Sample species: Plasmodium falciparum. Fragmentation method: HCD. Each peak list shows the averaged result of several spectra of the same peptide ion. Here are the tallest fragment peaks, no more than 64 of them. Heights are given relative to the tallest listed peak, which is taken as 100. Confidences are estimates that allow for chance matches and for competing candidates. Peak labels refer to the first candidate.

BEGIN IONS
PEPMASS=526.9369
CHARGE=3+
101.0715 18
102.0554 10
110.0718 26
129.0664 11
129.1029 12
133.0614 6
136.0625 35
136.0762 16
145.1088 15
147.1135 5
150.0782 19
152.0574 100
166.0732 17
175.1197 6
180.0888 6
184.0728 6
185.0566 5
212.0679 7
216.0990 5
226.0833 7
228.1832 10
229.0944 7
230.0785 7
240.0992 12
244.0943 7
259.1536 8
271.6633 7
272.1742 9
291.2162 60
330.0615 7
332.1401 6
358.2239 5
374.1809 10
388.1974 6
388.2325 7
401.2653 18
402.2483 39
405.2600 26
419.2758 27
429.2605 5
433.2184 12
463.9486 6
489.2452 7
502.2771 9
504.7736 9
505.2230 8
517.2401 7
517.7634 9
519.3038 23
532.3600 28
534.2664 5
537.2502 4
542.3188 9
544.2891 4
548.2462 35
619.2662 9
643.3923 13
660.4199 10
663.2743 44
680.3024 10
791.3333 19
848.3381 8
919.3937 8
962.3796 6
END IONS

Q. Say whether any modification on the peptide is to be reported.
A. Yes. To be listed: an iTRAQ 4-plex tag on the N-terminus and an iTRAQ 4-plex tag on K11.

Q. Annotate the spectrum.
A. 291.2162 = y1 | 419.2758 = y2 | 532.3600 = y3 | 660.4199 = y4 | 433.2184 = b3 | 548.2462 = b4 | 663.2743 = b5 | 791.3333 = b6 | 919.3937 = b7 | 401.2653 = y2-H2O | 402.2483 = y2-NH3 | 643.3923 = y4-NH3 | 101.0715 = imm(Q) | 145.1088 = cleaved tag

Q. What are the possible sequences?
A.
* [iTRAQ4plex]-SSNDDQQQIQK[iTRAQ4plex] (prob. 0.99)

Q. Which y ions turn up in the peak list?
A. y1, y2, y3 and y4.

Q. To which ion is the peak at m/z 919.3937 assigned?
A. That's b7 at m/z 919.3937, in other words the first 7 residues (SSNDDQQ), charge 1+.

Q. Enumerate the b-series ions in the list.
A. b3, b4, b5, b6 and b7.